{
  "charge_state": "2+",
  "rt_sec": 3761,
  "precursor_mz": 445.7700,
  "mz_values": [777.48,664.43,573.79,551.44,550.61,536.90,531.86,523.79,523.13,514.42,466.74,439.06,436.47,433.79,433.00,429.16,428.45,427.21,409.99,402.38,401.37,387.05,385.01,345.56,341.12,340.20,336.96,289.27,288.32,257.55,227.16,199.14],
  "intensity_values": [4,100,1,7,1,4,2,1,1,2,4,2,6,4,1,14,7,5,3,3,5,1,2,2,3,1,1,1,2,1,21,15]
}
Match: LLLDFAAK
Assignment confidence: firm, 99%
Mods: none; Formula: C43H71N9O11; Precursor mass error: -2.1 ppm; Matched intensity: 66%; Cleavages seen: 4 of 7; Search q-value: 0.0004; Measured neutral mass: 889.525 Da
Identified fragments:
| m/z | ion |
|---|---|
| 199.14 | a2 |
| 227.16 | b2 |
| 436.47 | y4 |
| 551.44 | y5 |
| 664.43 | y6 |
| 777.48 | y7 |

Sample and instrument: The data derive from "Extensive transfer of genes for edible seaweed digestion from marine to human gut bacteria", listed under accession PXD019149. The biological source of the sample is Bacteroides thetaiotaomicron. The sample: strain: 3731. Protease used: trypsin. Acquired on LTQ Orbitrap Classic with CID. Low-resolution MS/MS; allow 0.5 m/z on fragment masses.